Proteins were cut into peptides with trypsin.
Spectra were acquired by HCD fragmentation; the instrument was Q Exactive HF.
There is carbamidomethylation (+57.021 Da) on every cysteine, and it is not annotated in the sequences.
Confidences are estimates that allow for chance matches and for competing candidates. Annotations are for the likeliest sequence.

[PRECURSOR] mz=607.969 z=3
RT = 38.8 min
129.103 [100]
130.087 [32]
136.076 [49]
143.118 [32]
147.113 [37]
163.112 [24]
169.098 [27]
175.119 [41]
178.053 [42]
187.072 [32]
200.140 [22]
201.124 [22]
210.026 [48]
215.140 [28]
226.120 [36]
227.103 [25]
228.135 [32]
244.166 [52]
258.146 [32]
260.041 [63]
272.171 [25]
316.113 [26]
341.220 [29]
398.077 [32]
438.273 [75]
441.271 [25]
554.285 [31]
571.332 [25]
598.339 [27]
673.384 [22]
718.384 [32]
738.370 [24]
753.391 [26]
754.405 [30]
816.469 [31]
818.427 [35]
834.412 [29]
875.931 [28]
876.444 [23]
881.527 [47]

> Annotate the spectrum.
mz,ion
129.103,y(1)-H2O
136.076,imm. Y
147.113,y(1)
818.427,y(15)++
130.087,y(1)-NH3
187.072,b(2)
718.384,y(13)++
258.146,y(2)-H2O
834.412,b(7)
875.931,y(16)++
316.113,b(3)
738.370,b(14)++
673.384,y(7)

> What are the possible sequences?
#1 ADEAYRKADEALAAAQ[Deamidated]K 95%

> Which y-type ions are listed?
y1, y7, y13, y15 and y16.

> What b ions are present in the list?
b2, b3, b7 and b14.

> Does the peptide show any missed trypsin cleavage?
Count: 2. Location: after R6 and K7.

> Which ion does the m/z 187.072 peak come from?
Peak m/z 187.072 -> b(2): the first 2 residues (AD), charge 1+.